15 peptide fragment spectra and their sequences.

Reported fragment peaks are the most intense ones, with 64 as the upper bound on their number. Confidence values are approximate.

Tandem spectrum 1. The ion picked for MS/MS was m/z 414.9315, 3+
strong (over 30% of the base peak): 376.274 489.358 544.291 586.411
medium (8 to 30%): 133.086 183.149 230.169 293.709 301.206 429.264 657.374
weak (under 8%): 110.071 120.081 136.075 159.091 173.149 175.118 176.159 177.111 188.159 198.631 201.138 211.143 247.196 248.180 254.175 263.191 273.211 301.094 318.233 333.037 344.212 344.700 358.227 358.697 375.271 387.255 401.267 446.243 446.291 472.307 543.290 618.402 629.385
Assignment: [+229.1629]-AQDLPLK[+229.1629]
Estimated probability: 0.99
Competing matches: none close
Mods: a TMT 6/10/11-plex tag on the N-terminus and a TMT 6/10/11-plex tag on K7
Chemical formula: C51[13C]8H101N11[15N]2O15
Precursor mass error: -1.8 ppm
Intensity explained: 78%
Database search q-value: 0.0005
Protein: Extended synaptotagmin-1 (Esyt1, Q3U7R1)
Position in protein: 477-483
Protein's organism: Mus musculus
Interpreted peaks:
* 376.274 = y1
* 489.358 = y2
* 586.411 = y3
* 293.709 = y3^2
* 301.206 = b1
* 429.264 = b2
* 544.291 = b3
* 657.374 = b4
* 273.211 = a1
* 401.267 = a2
* 183.149 = int LP-CO
* 211.143 = int LP
* 230.169 = cleaved tag

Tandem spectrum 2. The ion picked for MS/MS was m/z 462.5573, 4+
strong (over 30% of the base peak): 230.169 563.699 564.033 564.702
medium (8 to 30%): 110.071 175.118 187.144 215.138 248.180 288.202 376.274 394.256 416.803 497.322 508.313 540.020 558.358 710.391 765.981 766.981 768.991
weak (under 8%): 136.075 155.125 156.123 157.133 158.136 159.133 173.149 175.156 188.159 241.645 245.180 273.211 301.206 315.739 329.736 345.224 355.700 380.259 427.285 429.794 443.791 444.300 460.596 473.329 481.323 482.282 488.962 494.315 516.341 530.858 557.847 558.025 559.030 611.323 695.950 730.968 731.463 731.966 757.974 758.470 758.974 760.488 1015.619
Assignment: [+229.1629]-AK[+229.1629]EVEVK[+229.1629]K[+229.1629]
Estimated probability: 0.90
Competing matches: none close
Mods: a TMT 6/10/11-plex tag on the N-terminus, a TMT 6/10/11-plex tag on K2, a TMT 6/10/11-plex tag on K7 and a TMT 6/10/11-plex tag on K8
Chemical formula: C73[13C]16H155N15[15N]4O21
Precursor mass error: -3.4 ppm
Intensity explained: 22%
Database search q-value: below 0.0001
Protein: Leucine-rich repeat flightless-interacting protein 1 (Lrrfip1, Q3UZ39)
Position in protein: 243-250
Protein's organism: Mus musculus
Interpreted peaks:
* 376.274 = y1
* 245.180 = y2^3
* 416.803 = y3^2
* 481.323 = y4^2
* 530.858 = y5^2
* 516.341 = y7^3
* 301.206 = b1
* 329.736 = b2^2
* 394.256 = b3^2
* 443.791 = b4^2
* 1015.619 = b5
* 508.313 = b5^2
* 557.847 = b6^2
* 273.211 = a1
* 230.169 = cleaved tag

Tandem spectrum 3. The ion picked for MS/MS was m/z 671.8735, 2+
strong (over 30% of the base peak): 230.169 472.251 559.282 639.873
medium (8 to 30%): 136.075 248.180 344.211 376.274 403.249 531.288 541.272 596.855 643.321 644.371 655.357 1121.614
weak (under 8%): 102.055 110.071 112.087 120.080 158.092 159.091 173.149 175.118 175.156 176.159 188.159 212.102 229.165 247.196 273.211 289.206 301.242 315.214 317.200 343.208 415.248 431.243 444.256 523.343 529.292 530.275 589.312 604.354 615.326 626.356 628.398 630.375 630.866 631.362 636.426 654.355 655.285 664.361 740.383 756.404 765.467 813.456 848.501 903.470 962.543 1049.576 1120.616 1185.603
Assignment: [+229.1629]-SNM[+15.9949]EIFK[+229.1629]
Estimated probability: 0.90
Competing matches: none close
Mods: a TMT 6/10/11-plex tag on the N-terminus, oxidation on M3 and a TMT 6/10/11-plex tag on K7
Chemical formula: C54[13C]8H101N11[15N]2O17S
Precursor mass error: -3.3 ppm
Intensity explained: 40%
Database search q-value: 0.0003
Protein: Protein SDA1 homolog (Sdad1, Q80UZ2)
Position in protein: 40-46
Protein's organism: Mus musculus
Interpreted peaks:
* 376.274 = y1
* 523.343 = y2
* 636.426 = y3
* 765.467 = y4
* 317.200 = b1
* 431.243 = b2
* 848.501 = y5-CH4SO
* 962.543 = y6-CH4SO
* 643.321 = b4-CH4SO
* 756.404 = b5-CH4SO
* 903.470 = b6-CH4SO
* 289.206 = a1
* 403.249 = a2
* 639.873 = parent-CH4SO^2
* 102.055 = immonium E
* 120.080 = immonium F
* 230.169 = cleaved tag

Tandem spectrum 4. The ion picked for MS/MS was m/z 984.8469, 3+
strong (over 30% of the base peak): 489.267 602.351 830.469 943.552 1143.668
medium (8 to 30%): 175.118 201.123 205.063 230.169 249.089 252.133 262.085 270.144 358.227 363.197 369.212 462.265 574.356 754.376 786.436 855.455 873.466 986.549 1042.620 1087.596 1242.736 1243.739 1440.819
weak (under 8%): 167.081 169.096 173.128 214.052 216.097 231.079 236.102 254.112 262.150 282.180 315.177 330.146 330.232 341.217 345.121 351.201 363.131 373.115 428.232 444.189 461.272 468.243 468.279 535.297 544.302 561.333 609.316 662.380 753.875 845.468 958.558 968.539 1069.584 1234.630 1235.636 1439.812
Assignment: [+229.1629]-QMLPSSITM[+15.9949]SQGGM[+15.9949]VTVIPATVVTSR
Estimated probability: 0.99
Competing matches: none close
Mods: a TMT 6/10/11-plex tag on the N-terminus, oxidation on M9 and oxidation on M14
Chemical formula: C122[13C]4H219N32[15N]O41S3
Precursor mass error: -4.9 ppm
Intensity explained: 89%
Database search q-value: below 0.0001
Protein: TOX high mobility group box family member 4 (Tox4, Q8BU11)
Position in protein: 373-398
Protein's organism: Mus musculus
Interpreted peaks:
* 175.118 = y1
* 262.150 = y2
* 363.197 = y3
* 462.265 = y4
* 561.333 = y5
* 662.380 = y6
* 830.469 = y8
* 943.552 = y9
* 1042.620 = y10
* 1143.668 = y11
* 1242.736 = y12
* 358.227 = b1
* 489.267 = b2
* 602.351 = b3
* 786.436 = b5
* 873.466 = b6
* 986.549 = b7
* 1087.596 = b8
* 1234.630 = b9
* 544.302 = y5-NH3
* 1439.812 = y15-CH4SO
* 855.455 = b6-H2O
* 968.539 = b7-H2O
* 1069.584 = b8-H2O
* 330.232 = a1
* 461.272 = a2
* 574.356 = a3
* 845.468 = a6
* 958.558 = a7
* 169.096 = int PA
* 173.128 = int SI-CO
* 201.123 = int SI
* 205.063 = int GM[+15.9949]
* 216.097 = int SQ
* 231.079 = int TM[+15.9949]-H2O
* 249.089 = int TM[+15.9949]
* 252.133 = int PAT-H2O
* 262.085 = int GGM[+15.9949]
* 270.144 = int PAT
* 282.180 = int IPA
* 345.121 = int M[+15.9949]SQ-H2O
* 363.131 = int M[+15.9949]SQ
* 369.212 = int PATV
* 468.279 = int PATVV
* 230.169 = cleaved tag
* 1235.636 = b9 13C
* 1243.739 = y12 13C
* 1440.819 = y15-CH4SO 13C

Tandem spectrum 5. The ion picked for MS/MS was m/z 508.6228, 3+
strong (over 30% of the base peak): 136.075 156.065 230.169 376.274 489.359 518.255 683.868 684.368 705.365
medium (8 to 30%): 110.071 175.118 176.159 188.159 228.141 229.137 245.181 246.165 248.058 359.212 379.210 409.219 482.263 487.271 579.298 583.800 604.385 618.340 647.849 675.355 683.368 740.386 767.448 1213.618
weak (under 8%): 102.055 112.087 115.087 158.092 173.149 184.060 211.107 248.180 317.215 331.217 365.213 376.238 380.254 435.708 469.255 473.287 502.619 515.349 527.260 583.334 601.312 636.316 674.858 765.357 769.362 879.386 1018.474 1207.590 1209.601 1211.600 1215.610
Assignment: [+229.1629]-EQNRYDLK[+229.1629]
Estimated probability: 0.99
Competing matches: none close
Mods: a TMT 6/10/11-plex tag on the N-terminus and a TMT 6/10/11-plex tag on K8
Chemical formula: C61[13C]8H112N16[15N]2O20
Precursor mass error: -2.9 ppm
Intensity explained: 42%
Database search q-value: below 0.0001
Protein: Gamma-adducin (Add3, Q9QYB5)
Position in protein: 510-517
Protein's organism: Mus musculus
Interpreted peaks:
* 376.274 = y1
* 489.359 = y2
* 245.181 = y2^2
* 604.385 = y3
* 767.448 = y4
* 583.334 = y7^2
* 359.212 = b1
* 487.271 = b2
* 601.312 = b3
* 379.210 = b4^2
* 518.255 = b6^2
* 469.255 = b2-H2O
* 740.386 = b4-NH3
* 1018.474 = b6-NH3
* 331.217 = a1
* 502.619 = parent-H2O^3
* 102.055 = immonium E
* 112.087 = immonium R-NH3
* 136.075 = immonium Y
* 230.169 = cleaved tag

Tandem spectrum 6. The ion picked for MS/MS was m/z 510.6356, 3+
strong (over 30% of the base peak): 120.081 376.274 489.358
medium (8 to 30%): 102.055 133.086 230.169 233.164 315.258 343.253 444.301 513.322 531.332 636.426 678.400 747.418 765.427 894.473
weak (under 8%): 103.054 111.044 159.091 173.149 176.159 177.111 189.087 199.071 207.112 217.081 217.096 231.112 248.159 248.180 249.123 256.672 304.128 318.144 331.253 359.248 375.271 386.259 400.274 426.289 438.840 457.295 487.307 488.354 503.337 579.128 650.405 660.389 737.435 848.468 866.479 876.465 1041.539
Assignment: [+229.1629]-ITSFSEFIK[+229.1629]
Estimated probability: 0.99
Competing matches: none close
Mods: a TMT 6/10/11-plex tag on the N-terminus and a TMT 6/10/11-plex tag on K9
Chemical formula: C67[13C]8H118N12[15N]2O19
Precursor mass error: -3.7 ppm
Intensity explained: 86%
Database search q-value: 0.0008
Protein: Interferon-induced very large GTPase 1 (Gvin1, Q80SU7)
Position in protein: 636-644
Protein's organism: Mus musculus
Interpreted peaks:
* 376.274 = y1
* 489.358 = y2
* 636.426 = y3
* 343.253 = b1
* 444.301 = b2
* 531.332 = b3
* 678.400 = b4
* 765.427 = b5
* 894.473 = b6
* 1041.539 = b7
* 359.248 = y1-NH3
* 426.289 = b2-H2O
* 513.322 = b3-H2O
* 660.389 = b4-H2O
* 747.418 = b5-H2O
* 876.465 = b6-H2O
* 315.258 = a1
* 503.337 = a3
* 650.405 = a4
* 737.435 = a5
* 866.479 = a6
* 189.087 = int TS
* 199.071 = int SE-H2O
* 217.081 = int SE
* 102.055 = immonium E
* 120.081 = immonium F
* 230.169 = cleaved tag

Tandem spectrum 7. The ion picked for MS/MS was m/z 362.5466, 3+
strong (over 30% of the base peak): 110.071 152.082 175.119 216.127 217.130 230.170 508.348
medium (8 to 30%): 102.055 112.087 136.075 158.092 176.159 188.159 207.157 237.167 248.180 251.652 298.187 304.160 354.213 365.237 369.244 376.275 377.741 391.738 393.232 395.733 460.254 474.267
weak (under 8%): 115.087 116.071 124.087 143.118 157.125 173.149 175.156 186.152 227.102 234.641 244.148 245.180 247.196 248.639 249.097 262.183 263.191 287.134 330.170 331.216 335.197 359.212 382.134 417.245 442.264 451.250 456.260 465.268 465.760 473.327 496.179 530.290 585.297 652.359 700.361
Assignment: [+229.1629]-RPEGIER
Estimated probability: 0.90
Competing matches: none close
Mods: a TMT 6/10/11-plex tag on the N-terminus
Chemical formula: C43[13C]4H81N14[15N]O14
Precursor mass error: -1.1 ppm
Intensity explained: 27%
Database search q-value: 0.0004
Protein: STING ER exit protein (Steep1, Q8VDP2)
Position in protein: 81-87
Protein's organism: Mus musculus
Interpreted peaks:
* 175.119 = y1
* 304.160 = y2
* 417.245 = y3
* 474.267 = y4
* 700.361 = y6
* 335.197 = b4^2
* 391.738 = b5^2
* 456.260 = b6^2
* 158.092 = y1-NH3
* 287.134 = y2-NH3
* 585.297 = y5-H2O
* 652.359 = b4-NH3
* 102.055 = immonium E
* 112.087 = immonium R-NH3
* 230.170 = cleaved tag

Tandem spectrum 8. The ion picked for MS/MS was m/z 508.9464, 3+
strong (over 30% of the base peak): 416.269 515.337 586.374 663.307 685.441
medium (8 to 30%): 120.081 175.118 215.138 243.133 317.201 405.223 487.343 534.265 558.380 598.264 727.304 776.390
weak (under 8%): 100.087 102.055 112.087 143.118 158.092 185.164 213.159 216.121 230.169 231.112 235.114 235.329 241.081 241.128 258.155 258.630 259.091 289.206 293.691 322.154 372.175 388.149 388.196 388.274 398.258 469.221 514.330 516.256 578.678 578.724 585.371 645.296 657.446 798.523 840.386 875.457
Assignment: [+229.1629]-SVVAVLEEFM[+15.9949]R
Estimated probability: 0.99
Competing matches: none close
Mods: a TMT 6/10/11-plex tag on the N-terminus and oxidation on M10
Chemical formula: C65[13C]4H114N15[15N]O20S
Precursor mass error: -3.1 ppm
Intensity explained: 91%
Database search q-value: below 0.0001
Interpreted peaks:
* 175.118 = y1
* 322.154 = y2
* 469.221 = y3
* 235.114 = y3^2
* 598.264 = y4
* 727.304 = y5
* 840.386 = y6
* 317.201 = b1
* 416.269 = b2
* 515.337 = b3
* 586.374 = b4
* 685.441 = b5
* 798.523 = b6
* 158.092 = y1-NH3
* 258.155 = y2-CH4SO
* 405.223 = y3-CH4SO
* 534.265 = y4-CH4SO
* 663.307 = y5-CH4SO
* 776.390 = y6-CH4SO
* 875.457 = y7-CH4SO
* 398.258 = b2-H2O
* 289.206 = a1
* 388.274 = a2
* 487.343 = a3
* 558.380 = a4
* 657.446 = a5
* 185.164 = int VL-CO
* 213.159 = int VL
* 215.138 = int LE-CO
* 241.081 = int EE-H2O
* 243.133 = int LE
* 259.091 = int EE
* 372.175 = int LEE
* 102.055 = immonium E
* 112.087 = immonium R-NH3
* 120.081 = immonium F
* 230.169 = cleaved tag

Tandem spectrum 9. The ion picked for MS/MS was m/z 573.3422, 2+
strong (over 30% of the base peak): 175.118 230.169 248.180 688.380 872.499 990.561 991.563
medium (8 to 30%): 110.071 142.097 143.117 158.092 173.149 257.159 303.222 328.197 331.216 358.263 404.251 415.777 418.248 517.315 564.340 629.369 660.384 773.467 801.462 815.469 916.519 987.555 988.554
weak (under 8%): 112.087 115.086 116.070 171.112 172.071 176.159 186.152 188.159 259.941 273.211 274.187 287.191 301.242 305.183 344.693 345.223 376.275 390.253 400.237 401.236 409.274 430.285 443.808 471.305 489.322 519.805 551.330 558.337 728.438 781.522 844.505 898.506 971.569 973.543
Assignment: [+229.1629]-TSVGNIAVR
Estimated probability: 0.99
Competing matches: none close
Mods: a TMT 6/10/11-plex tag on the N-terminus
Chemical formula: C46[13C]4H89N14[15N]O15
Precursor mass error: -6.0 ppm
Intensity explained: 58%
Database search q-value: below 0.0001
Protein: Proliferation marker protein Ki-67 (Mki67, E9PVX6)
Position in protein: 1722-1730
Protein's organism: Mus musculus
Interpreted peaks:
* 175.118 = y1
* 274.187 = y2
* 345.223 = y3
* 629.369 = y6
* 728.438 = y7
* 815.469 = y8
* 331.216 = b1
* 418.248 = b2
* 517.315 = b3
* 688.380 = b5
* 801.462 = b6
* 872.499 = b7
* 971.569 = b8
* 158.092 = y1-NH3
* 257.159 = y2-NH3
* 328.197 = y3-NH3
* 400.237 = b2-H2O
* 303.222 = a1
* 390.253 = a2
* 489.322 = a3
* 660.384 = a5
* 773.467 = a6
* 844.505 = a7
* 564.340 = parent-H2O^2
* 143.117 = int AV-CO
* 171.112 = int AV
* 172.071 = int GN
* 112.087 = immonium R-NH3
* 230.169 = cleaved tag

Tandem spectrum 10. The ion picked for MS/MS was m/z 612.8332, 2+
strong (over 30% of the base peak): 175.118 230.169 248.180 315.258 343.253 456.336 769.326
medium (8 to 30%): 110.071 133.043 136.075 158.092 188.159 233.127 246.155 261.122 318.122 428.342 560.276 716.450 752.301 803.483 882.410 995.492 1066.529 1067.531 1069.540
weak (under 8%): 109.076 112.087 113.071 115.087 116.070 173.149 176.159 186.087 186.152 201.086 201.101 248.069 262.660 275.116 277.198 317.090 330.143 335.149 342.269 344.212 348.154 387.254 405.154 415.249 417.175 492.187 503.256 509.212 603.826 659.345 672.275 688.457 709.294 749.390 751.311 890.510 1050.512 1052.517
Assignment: [+229.1629]-LLPYSSC[+57.0215]R
Estimated probability: 0.99
Competing matches: none close
Mods: a TMT 6/10/11-plex tag on the N-terminus and carbamidomethylation on C7
Chemical formula: C51[13C]4H90N13[15N]O15S
Precursor mass error: -1.4 ppm
Intensity explained: 66%
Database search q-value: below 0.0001
Protein: Inner nuclear membrane protein Man1 (Lemd3, Q9WU40)
Position in protein: 250-257
Protein's organism: Mus musculus
Interpreted peaks:
* 175.118 = y1
* 335.149 = y2
* 509.212 = y4
* 672.275 = y5
* 769.326 = y6
* 882.410 = y7
* 343.253 = b1
* 456.336 = b2
* 716.450 = b4
* 803.483 = b5
* 890.510 = b6
* 158.092 = y1-NH3
* 318.122 = y2-NH3
* 405.154 = y3-NH3
* 492.187 = y4-NH3
* 751.311 = y6-H2O
* 752.301 = y6-NH3
* 315.258 = a1
* 428.342 = a2
* 688.457 = a4
* 603.826 = parent-H2O^2
* 233.127 = int PY-CO
* 248.069 = int SC[+57.0215]
* 261.122 = int PY
* 330.143 = int PYS-H2O
* 348.154 = int PYS
* 112.087 = immonium R-NH3
* 133.043 = immonium C(cam)
* 136.075 = immonium Y
* 230.169 = cleaved tag

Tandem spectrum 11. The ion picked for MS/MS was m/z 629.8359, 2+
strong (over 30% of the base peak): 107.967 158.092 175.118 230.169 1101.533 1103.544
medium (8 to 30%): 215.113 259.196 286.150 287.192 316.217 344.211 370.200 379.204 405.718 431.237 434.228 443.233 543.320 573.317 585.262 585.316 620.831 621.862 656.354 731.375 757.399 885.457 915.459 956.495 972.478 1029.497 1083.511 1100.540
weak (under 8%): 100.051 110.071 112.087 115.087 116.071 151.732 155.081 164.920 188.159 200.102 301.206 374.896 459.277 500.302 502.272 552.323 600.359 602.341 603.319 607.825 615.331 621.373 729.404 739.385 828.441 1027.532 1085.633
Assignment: [+229.1629]-GGPSGATAGAAGR
Estimated probability: 0.99
Competing matches: none close
Mods: a TMT 6/10/11-plex tag on the N-terminus
Chemical formula: C48[13C]4H88N17[15N]O18
Precursor mass error: -4.4 ppm
Intensity explained: 54%
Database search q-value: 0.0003
Protein: Proline-rich protein 12 (Prr12, E9PYL2)
Position in protein: 347-359
Protein's organism: Mus musculus
Interpreted peaks:
* 175.118 = y1
* 431.237 = y5
* 502.272 = y6
* 603.319 = y7
* 731.375 = y9
* 915.459 = y11
* 972.478 = y12
* 287.192 = b1
* 344.211 = b2
* 585.316 = b5
* 656.354 = b6
* 757.399 = b7
* 828.441 = b8
* 885.457 = b9
* 956.495 = b10
* 1027.532 = b11
* 158.092 = y1-NH3
* 215.113 = y2-NH3
* 286.150 = y3-NH3
* 739.385 = b7-H2O
* 259.196 = a1
* 316.217 = a2
* 729.404 = a7
* 620.831 = parent-H2O^2
* 155.081 = int GP
* 200.102 = int AGA
* 112.087 = immonium R-NH3
* 230.169 = cleaved tag

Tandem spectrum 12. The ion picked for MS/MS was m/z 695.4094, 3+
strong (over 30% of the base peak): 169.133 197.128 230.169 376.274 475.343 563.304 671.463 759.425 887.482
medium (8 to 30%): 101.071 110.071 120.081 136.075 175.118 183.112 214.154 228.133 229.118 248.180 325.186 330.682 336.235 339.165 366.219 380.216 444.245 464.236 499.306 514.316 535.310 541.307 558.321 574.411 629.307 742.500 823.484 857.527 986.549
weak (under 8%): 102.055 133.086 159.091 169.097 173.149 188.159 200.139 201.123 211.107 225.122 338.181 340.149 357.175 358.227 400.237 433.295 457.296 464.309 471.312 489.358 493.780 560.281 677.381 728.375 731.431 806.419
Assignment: [+229.1629]-SM[+15.9949]VPVQVQLDAPVVK[+229.1629]
Estimated probability: 0.99
Competing matches: none close
Mods: a TMT 6/10/11-plex tag on the N-terminus, oxidation on M2 and a TMT 6/10/11-plex tag on K15
Chemical formula: C88[13C]8H164N20[15N]2O26S
Precursor mass error: -2.6 ppm
Intensity explained: 69%
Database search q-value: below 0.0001
Protein: Regulator of chromosome condensation (Rcc1, Q8VE37)
Position in protein: 162-176
Protein's organism: Mus musculus
Interpreted peaks:
* 376.274 = y1
* 475.343 = y2
* 574.411 = y3
* 671.463 = y4
* 336.235 = y4^2
* 742.500 = y5
* 857.527 = y6
* 464.236 = b2
* 563.304 = b3
* 759.425 = b5
* 887.482 = b6
* 986.549 = b7
* 400.237 = b2-CH4SO
* 499.306 = b3-CH4SO
* 823.484 = b6-CH4SO
* 535.310 = a3
* 731.431 = a5
* 169.097 = int AP
* 169.133 = int VP-CO
* 197.128 = int VP
* 200.139 = int VQ-CO
* 201.123 = int LD-CO
* 228.133 = int VQ
* 229.118 = int LD
* 325.186 = int PVQ
* 357.175 = int QLD
* 101.071 = immonium Q
* 230.169 = cleaved tag

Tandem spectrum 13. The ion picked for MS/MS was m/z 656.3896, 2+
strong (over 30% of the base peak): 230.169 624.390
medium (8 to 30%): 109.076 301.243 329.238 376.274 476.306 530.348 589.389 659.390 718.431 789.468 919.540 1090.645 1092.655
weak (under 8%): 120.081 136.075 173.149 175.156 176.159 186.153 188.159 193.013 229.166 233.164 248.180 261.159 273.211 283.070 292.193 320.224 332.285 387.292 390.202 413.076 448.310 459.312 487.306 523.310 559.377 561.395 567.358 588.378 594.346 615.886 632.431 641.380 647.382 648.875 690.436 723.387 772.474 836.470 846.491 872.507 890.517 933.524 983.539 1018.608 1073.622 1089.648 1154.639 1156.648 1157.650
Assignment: [+229.1629]-VFLEAM[+15.9949]K[+229.1629]
Estimated probability: 0.99
Competing matches: none close
Mods: a TMT 6/10/11-plex tag on the N-terminus, oxidation on M6 and a TMT 6/10/11-plex tag on K7
Chemical formula: C55[13C]8H104N10[15N]2O15S
Precursor mass error: -2.1 ppm
Intensity explained: 77%
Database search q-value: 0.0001
Protein: T-cell-specific guanine nucleotide triphosphate-binding protein 1 (Tgtp1, Q62293)
Position in protein: 269-275
Protein's organism: Mus musculus
Interpreted peaks:
* 376.274 = y1
* 523.310 = y2
* 594.346 = y3
* 723.387 = y4
* 836.470 = y5
* 983.539 = y6
* 329.238 = b1
* 476.306 = b2
* 589.389 = b3
* 718.431 = b4
* 789.468 = b5
* 459.312 = y2-CH4SO
* 530.348 = y3-CH4SO
* 659.390 = y4-CH4SO
* 772.474 = y5-CH4SO
* 919.540 = y6-CH4SO
* 872.507 = b6-CH4SO
* 301.243 = a1
* 448.310 = a2
* 561.395 = a3
* 690.436 = a4
* 624.390 = parent-CH4SO^2
* 647.382 = parent-H2O^2
* 390.202 = int FLE
* 120.081 = immonium F
* 230.169 = cleaved tag

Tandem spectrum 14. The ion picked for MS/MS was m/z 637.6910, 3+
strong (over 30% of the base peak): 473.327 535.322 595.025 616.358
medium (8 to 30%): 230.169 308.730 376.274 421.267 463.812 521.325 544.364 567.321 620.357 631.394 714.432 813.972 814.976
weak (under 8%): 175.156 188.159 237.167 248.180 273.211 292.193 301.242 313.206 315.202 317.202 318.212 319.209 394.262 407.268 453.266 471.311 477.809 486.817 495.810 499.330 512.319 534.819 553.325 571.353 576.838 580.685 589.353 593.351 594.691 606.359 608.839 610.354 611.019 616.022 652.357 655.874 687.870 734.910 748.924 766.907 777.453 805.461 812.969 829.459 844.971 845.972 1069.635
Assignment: [+229.1629]-M[+15.9949]K[+229.1629]GNLDM[+15.9949]SAPK[+229.1629]
Estimated probability: 0.99
Competing matches: none close
Mods: a TMT 6/10/11-plex tag on the N-terminus, oxidation on M1, a TMT 6/10/11-plex tag on K2, oxidation on M7 and a TMT 6/10/11-plex tag on K11
Chemical formula: C73[13C]12H146N17[15N]3O24S2
Precursor mass error: -3.3 ppm
Intensity explained: 33%
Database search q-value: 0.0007
Protein: AHNAK nucleoprotein (Ahnak, E9Q616)
Position in protein: 1080-1090
Protein's organism: Mus musculus
Interpreted peaks:
* 376.274 = y1
* 473.327 = y2
* 237.167 = y2^2
* 544.364 = y3
* 631.394 = y4
* 453.266 = b4^2
* 567.321 = b6^2
* 714.432 = y5-CH4SO
* 829.459 = y6-CH4SO
* 1069.635 = b6-CH4SO
* 616.358 = parent-CH4SO^3
* 230.169 = cleaved tag

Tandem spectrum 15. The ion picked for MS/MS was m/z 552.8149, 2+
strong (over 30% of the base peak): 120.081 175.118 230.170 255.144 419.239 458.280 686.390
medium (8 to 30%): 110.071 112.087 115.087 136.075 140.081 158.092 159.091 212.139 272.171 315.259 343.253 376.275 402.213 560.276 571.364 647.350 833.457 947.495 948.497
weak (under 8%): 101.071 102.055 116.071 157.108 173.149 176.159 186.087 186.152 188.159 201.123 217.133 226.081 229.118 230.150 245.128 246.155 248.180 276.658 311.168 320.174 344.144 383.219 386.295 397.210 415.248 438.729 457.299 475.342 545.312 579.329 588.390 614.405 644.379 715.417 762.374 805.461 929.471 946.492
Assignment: [+229.1629]-LDLDFPR
Estimated probability: 0.99
Competing matches: none close
Mods: a TMT 6/10/11-plex tag on the N-terminus
Chemical formula: C48[13C]4H82N11[15N]O14
Precursor mass error: -2.3 ppm
Intensity explained: 71%
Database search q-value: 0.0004
Protein: Integrin alpha-L (Itgal, P24063)
Position in protein: 815-821
Protein's organism: Mus musculus
Interpreted peaks:
* 175.118 = y1
* 272.171 = y2
* 419.239 = y3
* 647.350 = y5
* 762.374 = y6
* 343.253 = b1
* 458.280 = b2
* 571.364 = b3
* 686.390 = b4
* 833.457 = b5
* 157.108 = y1-H2O
* 158.092 = y1-NH3
* 255.144 = y2-NH3
* 402.213 = y3-NH3
* 315.259 = a1
* 805.461 = a5
* 201.123 = int DL-CO
* 217.133 = int FP-CO
* 229.118 = int DL
* 245.128 = int FP
* 344.144 = int DLD
* 112.087 = immonium R-NH3
* 120.081 = immonium F
* 230.170 = cleaved tag

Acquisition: The sample was taken from Mus musculus. Affinity purification of biotin-tagged PI3K p110δ from primary mouse CD4+ T cells, compared with control purifications from BirA-only mice, identifies the p110δ interactome. Purifications from unstimulated and TCR-stimulated cells were compared, and the interactome of naïve CD4+ T cells was compared with that of IL-2-expanded T cell blasts. Three independent experiments were TMT10plex-labelled and pooled. Conditions of this sample: material: CD4+ T cell blasts; extract: streptavidin affinity purification; mixed: p110δ-AviTag vs control pull-down, unstimulated vs TCR-stimulated. Digestion was done with trypsin. Acquisition details: instrument Q Exactive Plus, fragmentation HCD.